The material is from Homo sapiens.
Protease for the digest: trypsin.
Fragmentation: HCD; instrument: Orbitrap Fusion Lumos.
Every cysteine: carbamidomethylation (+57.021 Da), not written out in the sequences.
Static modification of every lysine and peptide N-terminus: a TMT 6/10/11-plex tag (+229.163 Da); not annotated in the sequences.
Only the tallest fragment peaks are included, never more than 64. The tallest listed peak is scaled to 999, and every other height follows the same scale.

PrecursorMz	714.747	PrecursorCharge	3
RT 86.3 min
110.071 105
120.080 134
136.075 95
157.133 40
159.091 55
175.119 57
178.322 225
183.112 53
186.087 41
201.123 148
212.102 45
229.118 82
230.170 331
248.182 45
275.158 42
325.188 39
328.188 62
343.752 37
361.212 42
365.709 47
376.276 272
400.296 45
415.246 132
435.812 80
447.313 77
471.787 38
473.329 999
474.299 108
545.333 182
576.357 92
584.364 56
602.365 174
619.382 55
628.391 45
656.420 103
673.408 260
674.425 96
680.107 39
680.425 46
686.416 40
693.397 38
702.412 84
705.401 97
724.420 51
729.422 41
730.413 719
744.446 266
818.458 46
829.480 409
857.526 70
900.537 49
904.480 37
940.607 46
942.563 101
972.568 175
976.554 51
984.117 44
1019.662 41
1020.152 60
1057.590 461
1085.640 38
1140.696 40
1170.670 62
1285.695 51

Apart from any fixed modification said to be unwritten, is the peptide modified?
Yep: deamidation on N10.

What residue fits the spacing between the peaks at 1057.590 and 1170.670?
The residue mass of leucine or isoleucine (L/I) is 113.084, which matches the gap of 113.080.

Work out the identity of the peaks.
186.087 [internal GQ]; 201.123 [internal LD-CO]; 229.118 [internal LD]; 230.170 [cleaved tag]; 328.188 [internal VLD]; 361.212 [b1]; 376.276 [y1]; 473.329 [y2]; 474.299 [b2]; 545.333 [b3]; 584.364 [y3-H2O]; 673.408 [y4]; 702.412 [a5]; 730.413 [b5]; 744.446 [y5]; 829.480 [b6]; 857.526 [y6]; 942.563 [b7]; 1057.590 [b8]; 1085.640 [y8]; 1170.670 [b9]; 1285.695 [b10]

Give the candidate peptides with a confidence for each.
1. MIAGQVLDIN(deam)LAAEPK (99%)

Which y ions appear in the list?
y1, y2, y4, y5, y6 and y8.